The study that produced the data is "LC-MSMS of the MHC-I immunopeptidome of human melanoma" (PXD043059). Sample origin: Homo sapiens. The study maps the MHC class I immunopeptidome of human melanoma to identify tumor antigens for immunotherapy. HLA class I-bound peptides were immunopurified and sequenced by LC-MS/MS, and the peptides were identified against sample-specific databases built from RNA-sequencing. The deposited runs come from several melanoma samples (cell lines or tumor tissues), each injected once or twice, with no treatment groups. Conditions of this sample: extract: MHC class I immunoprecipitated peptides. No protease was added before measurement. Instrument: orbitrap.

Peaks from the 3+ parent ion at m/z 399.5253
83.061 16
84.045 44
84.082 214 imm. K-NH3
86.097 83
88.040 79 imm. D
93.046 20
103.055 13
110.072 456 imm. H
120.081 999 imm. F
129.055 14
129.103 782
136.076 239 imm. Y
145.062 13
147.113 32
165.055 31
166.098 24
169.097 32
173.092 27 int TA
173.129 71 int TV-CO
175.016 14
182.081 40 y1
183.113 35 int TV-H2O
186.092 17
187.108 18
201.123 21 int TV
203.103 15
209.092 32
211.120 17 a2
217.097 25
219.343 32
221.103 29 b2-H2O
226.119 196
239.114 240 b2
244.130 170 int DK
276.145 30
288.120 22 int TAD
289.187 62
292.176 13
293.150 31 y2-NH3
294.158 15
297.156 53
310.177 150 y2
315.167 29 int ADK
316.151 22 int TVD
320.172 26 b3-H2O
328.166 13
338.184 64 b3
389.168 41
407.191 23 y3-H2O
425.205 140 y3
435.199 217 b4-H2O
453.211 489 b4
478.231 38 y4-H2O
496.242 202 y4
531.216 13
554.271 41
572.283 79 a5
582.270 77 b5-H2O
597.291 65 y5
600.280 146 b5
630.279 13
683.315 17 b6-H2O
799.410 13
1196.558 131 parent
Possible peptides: {"HTVDFTADKY": "99%"}
PTMs: none | Molecular formula: C54H77N13O18 | Monoisotopic mass: 1195.5510 Da | Precursor error: +2.6 ppm | Intensity explained: 72% | Organism: Homo sapiens